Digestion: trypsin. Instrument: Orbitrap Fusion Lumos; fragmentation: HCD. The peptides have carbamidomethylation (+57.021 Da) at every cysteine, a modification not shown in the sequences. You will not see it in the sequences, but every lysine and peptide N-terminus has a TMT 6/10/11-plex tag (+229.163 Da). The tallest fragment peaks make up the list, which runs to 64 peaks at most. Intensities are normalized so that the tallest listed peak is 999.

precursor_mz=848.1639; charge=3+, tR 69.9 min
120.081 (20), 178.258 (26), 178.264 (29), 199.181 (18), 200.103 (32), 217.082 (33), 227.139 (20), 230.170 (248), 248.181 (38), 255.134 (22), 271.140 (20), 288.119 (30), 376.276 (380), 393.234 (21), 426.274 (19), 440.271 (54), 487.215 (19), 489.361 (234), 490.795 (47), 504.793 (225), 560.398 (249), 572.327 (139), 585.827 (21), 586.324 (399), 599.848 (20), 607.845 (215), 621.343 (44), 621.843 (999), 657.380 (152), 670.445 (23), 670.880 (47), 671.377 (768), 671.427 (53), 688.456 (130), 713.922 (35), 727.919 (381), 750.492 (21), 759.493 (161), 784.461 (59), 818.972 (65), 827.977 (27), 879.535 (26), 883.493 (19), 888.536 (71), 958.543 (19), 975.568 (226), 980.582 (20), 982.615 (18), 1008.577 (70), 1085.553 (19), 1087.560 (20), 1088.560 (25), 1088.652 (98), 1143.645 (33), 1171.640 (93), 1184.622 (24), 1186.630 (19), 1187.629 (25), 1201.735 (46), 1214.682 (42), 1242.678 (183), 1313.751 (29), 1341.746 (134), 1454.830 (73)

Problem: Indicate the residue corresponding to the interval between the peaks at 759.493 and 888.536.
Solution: Subtraction gives 129.043, which matches the residue mass of glutamate (E) (129.043).

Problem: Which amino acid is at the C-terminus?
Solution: That is lysine (K).

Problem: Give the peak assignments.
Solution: y1 = 376.276; y2 = 489.361; y3 = 560.398; y4 = 688.456; y5 = 759.493; y6 = 888.536; y7 = 975.568; y8 = 1088.652; y9 = 1201.735; b1 = 393.234; b2 = 750.492; b3 = 879.535; b3 2+ = 440.271; b4 = 1008.577; b4 2+ = 504.793; b5 = 1171.640; b5 2+ = 586.324; b6 = 1242.678; b6 2+ = 621.843; b7 = 1341.746; b7 2+ = 671.377; b8 = 1454.830; b8 2+ = 727.919; b9 2+ = 784.461; b10 2+ = 827.977; y4-H2O = 670.445; y4-NH3 = 671.427; y7-NH3 = 958.543; b10-H2O 2+ = 818.972; b11-H2O 2+ = 883.493; a4 = 980.582; a5 = 1143.645; a6 = 1214.682; a7 = 1313.751; internal AQ = 200.103; internal SE = 217.082; internal AQA = 271.140; internal SEA = 288.119; whole tag = 230.170

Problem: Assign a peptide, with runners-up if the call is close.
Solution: YKEEYAVLISEAQAIK
Confidence in the match: 0.99
Not ruled out: -

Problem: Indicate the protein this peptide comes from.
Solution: Cytoplasmic dynein 1 heavy chain 1 (Dync1h1, A0A8C2QIZ6), residues 3451 to 3466; the same sequence is also encoded elsewhere (other genes: 2).

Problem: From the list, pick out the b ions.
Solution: b1, b2, b3, b4, b5, b6, b7, b8, b9 and b10.

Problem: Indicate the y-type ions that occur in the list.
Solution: y1, y2, y3, y4, y5, y6, y7, y8 and y9.